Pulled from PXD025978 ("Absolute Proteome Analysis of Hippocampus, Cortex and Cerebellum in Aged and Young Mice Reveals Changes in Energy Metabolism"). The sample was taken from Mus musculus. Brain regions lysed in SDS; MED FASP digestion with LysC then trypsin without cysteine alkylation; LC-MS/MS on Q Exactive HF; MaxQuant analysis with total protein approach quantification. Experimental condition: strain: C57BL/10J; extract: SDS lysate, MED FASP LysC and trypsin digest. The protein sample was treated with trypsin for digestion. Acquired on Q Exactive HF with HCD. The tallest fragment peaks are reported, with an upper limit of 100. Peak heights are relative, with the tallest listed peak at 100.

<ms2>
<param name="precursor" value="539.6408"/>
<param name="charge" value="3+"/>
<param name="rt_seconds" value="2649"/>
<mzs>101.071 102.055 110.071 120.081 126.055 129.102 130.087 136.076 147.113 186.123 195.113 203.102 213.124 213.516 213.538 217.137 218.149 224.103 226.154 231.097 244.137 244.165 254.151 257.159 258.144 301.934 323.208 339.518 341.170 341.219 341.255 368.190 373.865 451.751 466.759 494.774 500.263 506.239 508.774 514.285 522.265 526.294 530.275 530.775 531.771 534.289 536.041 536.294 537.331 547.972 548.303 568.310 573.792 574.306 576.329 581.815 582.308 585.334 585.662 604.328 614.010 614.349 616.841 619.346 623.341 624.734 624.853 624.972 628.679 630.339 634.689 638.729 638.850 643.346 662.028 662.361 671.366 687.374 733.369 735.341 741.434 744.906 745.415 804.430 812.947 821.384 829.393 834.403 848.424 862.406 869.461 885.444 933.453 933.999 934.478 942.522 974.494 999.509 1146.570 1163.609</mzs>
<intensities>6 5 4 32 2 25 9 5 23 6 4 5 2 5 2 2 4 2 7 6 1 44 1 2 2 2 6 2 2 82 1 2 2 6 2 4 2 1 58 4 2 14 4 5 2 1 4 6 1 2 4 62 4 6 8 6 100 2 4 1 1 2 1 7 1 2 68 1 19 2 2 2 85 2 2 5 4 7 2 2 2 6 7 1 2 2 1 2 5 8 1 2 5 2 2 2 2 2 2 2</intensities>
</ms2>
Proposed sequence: RRQIYGQNFIPPK
Confidence: almost certain, 99%
Also possible: n/a
PTMs: none; Formula: C74H117N23O18; Calculated mass: 1615.8947 Da; Precursor mass error: +3.6 ppm; Matched intensity: 57%; Bond coverage: 6 of 12; Measured neutral mass: 1615.901 Da; Residues whose order the peaks leave open: R1-Q7
Assignments:
  147.113 y1
  244.165 y2
  341.219 y3
  451.751 b7^2+
  508.774 b8^2+
  1163.609 b9
  582.308 b9^2+
  638.850 b10^2+
  687.374 b11^2+
  129.102 y1-H2O
  130.087 y1-NH3
  226.154 y2-H2O
  323.208 y3-H2O
  537.331 b4-NH3
  999.509 b8-NH3
  500.263 b8-NH3^2+
  573.792 b9-NH3^2+
  630.339 b10-NH3^2+
  195.113 int. PP
  101.071 Q immonium
  120.081 F immonium
  136.076 Y immonium